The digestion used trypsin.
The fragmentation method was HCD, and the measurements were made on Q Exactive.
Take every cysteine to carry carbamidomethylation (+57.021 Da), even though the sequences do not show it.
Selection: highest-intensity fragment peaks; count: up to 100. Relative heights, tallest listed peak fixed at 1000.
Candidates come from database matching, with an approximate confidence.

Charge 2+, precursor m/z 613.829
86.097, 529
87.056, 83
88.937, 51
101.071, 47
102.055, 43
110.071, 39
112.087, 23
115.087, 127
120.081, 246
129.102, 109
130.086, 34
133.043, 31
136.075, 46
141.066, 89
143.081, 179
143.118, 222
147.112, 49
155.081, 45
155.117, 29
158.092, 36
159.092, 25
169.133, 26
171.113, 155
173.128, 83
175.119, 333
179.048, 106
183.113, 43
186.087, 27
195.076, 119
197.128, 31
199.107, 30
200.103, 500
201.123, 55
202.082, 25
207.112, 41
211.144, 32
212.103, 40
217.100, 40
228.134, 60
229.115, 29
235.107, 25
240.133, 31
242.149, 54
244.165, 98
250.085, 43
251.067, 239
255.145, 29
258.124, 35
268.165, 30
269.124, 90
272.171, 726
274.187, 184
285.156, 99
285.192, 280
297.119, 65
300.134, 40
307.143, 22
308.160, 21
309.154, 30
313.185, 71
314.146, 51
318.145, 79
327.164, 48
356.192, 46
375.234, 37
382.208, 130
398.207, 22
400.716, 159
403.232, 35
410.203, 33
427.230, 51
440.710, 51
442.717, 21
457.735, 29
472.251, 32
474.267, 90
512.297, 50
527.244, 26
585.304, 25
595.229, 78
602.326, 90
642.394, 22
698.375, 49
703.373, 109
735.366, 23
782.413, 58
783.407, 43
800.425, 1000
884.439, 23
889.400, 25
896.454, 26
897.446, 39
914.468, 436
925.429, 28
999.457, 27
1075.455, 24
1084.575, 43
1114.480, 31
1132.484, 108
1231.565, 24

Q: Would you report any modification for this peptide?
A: None.

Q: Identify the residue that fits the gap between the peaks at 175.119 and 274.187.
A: Measured gap 99.068 versus residue mass 99.068: a match to valine (V).

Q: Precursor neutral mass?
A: A neutral mass of 1225.643 Da follows from (m/z − 1.00728) × 2.

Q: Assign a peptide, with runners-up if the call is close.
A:
* AAGLNPTQAEVR | 0.99

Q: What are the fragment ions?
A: 175.119 y1 +R | 274.187 y2 +V | 403.232 y3 +E | 474.267 y4 +A | 602.326 y5 +Q | 703.373 y6 +T | 800.425 y7 +P | 400.716 y7++ | 914.468 y8 +N | 457.735 y8++ | 1084.575 y10 +GL | 143.081 b2 +AA | 200.103 b3 +G | 313.185 b4 +L | 427.230 b5 +N | 158.092 y1-NH3 | 585.304 y5-NH3 | 782.413 y7-H2O | 896.454 y8-H2O | 897.446 y8-NH3 | 410.203 b5-NH3 | 115.087 a2 | 285.192 a4 | 143.118 internal GL-CO | 171.113 internal GL | 199.107 internal PT | 212.103 internal NP | 228.134 internal LN | 242.149 internal AGL | 285.156 internal GLN | 309.154 internal PTQ-H2O | 327.164 internal PTQ | 356.192 internal AGLN | 382.208 internal GLNP | 527.244 internal PTQAE | 86.097 Imm-L/I | 87.056 Imm-N | 101.071 Imm-Q | 102.055 Imm-E | 112.087 Imm-R-NH3

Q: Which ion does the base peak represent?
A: That's y7 at m/z 800.425, in other words the last 7 residues (PTQAEVR), charge 1+.

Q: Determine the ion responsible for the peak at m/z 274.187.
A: The ion y2 gives the peak at m/z 274.187; it corresponds to the last 2 residues (VR), charge 1+.

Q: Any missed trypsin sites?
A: No missed cleavages.